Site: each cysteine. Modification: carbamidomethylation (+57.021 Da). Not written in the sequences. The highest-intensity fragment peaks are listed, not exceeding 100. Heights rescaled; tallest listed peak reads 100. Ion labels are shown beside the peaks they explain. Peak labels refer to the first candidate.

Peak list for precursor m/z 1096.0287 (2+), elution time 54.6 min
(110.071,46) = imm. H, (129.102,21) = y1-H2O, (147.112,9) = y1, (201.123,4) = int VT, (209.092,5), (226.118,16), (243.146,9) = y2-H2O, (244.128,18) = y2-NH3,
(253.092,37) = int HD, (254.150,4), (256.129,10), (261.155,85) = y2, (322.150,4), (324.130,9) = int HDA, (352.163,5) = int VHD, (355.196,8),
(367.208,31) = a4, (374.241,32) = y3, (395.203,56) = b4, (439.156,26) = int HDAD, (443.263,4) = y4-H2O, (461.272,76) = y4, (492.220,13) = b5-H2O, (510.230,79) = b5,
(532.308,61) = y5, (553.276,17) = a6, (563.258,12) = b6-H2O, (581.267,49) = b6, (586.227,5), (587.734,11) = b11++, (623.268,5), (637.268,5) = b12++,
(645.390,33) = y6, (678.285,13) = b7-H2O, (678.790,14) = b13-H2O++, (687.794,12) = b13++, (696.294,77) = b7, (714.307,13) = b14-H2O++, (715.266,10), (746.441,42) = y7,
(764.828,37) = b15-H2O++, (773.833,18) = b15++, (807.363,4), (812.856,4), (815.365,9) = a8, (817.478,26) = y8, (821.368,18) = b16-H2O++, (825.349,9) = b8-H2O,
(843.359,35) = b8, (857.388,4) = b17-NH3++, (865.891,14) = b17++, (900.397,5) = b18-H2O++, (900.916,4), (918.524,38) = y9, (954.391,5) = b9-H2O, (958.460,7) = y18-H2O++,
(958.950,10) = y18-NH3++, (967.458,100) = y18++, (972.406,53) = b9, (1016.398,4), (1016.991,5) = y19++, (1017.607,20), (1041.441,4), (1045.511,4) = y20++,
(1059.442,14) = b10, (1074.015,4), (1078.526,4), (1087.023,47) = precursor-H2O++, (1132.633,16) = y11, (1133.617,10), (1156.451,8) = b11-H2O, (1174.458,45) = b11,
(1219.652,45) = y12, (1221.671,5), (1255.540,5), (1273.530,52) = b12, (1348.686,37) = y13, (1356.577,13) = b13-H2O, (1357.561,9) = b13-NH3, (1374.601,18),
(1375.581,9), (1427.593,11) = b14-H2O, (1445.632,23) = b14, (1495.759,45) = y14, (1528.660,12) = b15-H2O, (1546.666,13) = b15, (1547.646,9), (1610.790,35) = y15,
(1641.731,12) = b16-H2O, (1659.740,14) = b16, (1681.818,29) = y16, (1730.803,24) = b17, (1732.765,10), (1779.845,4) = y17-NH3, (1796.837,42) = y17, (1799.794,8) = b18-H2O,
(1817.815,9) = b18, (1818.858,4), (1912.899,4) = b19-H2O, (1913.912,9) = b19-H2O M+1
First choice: TGVHDADFESN[Deamidated]VTATLASINK - high, 99%
PTMs: deamidation on N11
Matched intensity: 91%
Backbone bonds with an ion: 20 of 20
Protein: CMP-N-acetylneuraminate-beta-galactosamide-alpha-2,3-sialyltransferase 1 (ST3GAL1, Q11201)
Protein positions: 313-333
Organism: Homo sapiens
Precursor neutral mass: 2190.043 Da
Order not fixed by the main ion series: none

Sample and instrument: Sample organism: Homo sapiens. For digestion, trypsin was used. The spectra were recorded with HCD fragmentation.